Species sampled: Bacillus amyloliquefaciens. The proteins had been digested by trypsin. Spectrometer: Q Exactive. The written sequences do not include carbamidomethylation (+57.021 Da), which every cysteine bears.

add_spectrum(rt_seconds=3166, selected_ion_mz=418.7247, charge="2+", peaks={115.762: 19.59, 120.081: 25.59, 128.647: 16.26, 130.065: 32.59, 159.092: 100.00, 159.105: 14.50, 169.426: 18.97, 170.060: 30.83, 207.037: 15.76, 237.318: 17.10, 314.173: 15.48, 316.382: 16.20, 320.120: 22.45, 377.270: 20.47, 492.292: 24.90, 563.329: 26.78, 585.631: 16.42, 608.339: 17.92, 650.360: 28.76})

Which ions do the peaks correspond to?
120.081: imm F; 159.092: imm W; 492.292: y4; 563.329: y5; 650.360: y6

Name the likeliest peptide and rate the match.
1. WSAGFLR, firm

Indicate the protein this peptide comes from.
SrfAB (A0A1J0F5W7), residues 2494 to 2500; number of other genes with the same peptide: 4.

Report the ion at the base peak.
The m/z 159.092 peak is imm W, meaning the immonium ion of tryptophan.

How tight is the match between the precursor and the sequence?
+0.9 ppm, based on a calculated m/z of 418.7243.